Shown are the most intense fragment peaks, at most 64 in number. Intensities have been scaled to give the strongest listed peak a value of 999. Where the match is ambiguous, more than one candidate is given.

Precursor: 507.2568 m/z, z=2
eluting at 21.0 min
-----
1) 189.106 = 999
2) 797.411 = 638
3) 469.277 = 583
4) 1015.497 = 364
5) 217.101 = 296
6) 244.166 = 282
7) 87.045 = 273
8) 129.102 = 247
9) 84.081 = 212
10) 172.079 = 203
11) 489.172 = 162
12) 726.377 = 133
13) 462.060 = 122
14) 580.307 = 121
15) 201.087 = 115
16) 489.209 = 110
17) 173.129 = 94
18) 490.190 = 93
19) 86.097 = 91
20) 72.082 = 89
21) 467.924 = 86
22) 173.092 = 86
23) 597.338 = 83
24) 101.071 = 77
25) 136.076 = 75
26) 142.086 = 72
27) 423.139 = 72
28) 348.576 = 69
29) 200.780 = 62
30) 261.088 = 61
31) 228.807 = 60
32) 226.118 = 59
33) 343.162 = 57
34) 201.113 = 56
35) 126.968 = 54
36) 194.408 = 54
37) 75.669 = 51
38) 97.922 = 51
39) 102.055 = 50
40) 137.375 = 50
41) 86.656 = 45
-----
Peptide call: CIAEQPQPK
Match probability: 0.99
Next best: -
Monoisotopic mass: 1012.5012 Da
Precursor error: -2.1 ppm
Matched intensity: 62%
Backbone bonds with an ion: 5 of 8
From protein: CDC42 small effector protein 2 (CDC42SE2, Q9NRR3)
Taxon: Homo sapiens
Measured neutral mass: 1012.499 Da
Stretches of unproven order: C1-I2, P6-Q7, P8-K9
Explained peaks:
-----
1) 189.106 = 999 a2
2) 797.411 = 638 y7
3) 469.277 = 583 y4
4) 1015.497 = 364 ?
5) 217.101 = 296 b2
6) 244.166 = 282 y2
7) 87.045 = 273 ?
8) 129.102 = 247 y1-H2O
9) 84.081 = 212 imm(K-NH3)
10) 172.079 = 203 ?
11) 489.172 = 162 ?
12) 726.377 = 133 y6
13) 462.060 = 122 ?
14) 580.307 = 121 y5-NH3
15) 201.087 = 115 internal AE
16) 489.209 = 110 ?
17) 173.129 = 94 ?
18) 490.190 = 93 ?
19) 86.097 = 91 imm(L/I)
20) 72.082 = 89 ?
21) 467.924 = 86 ?
22) 173.092 = 86 internal AE-CO
23) 597.338 = 83 y5
24) 101.071 = 77 imm(Q)
25) 136.076 = 75 ?
26) 142.086 = 72 ?
27) 423.139 = 72 ?
28) 348.576 = 69 ?
29) 200.780 = 62 ?
30) 261.088 = 61 ?
31) 228.807 = 60 ?
32) 226.118 = 59 internal QP
33) 343.162 = 57 ?
34) 201.113 = 56 ?
35) 126.968 = 54 ?
36) 194.408 = 54 ?
37) 75.669 = 51 ?
38) 97.922 = 51 ?
39) 102.055 = 50 imm(E)
40) 137.375 = 50 ?
41) 86.656 = 45 ?
-----

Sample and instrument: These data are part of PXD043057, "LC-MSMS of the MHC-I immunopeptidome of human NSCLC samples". The origin of the sample is Homo sapiens. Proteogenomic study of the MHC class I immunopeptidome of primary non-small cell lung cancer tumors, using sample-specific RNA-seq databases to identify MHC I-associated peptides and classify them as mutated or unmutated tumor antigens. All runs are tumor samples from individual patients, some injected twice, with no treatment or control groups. Conditions of this sample: material: lung tumor tissue; clinical group: non-small cell lung carcinoma; extract: MHC class I immunoprecipitation (W6/32), eluted peptides. No digest: the peptides were measured without adding a protease. Which instrument? orbitrap.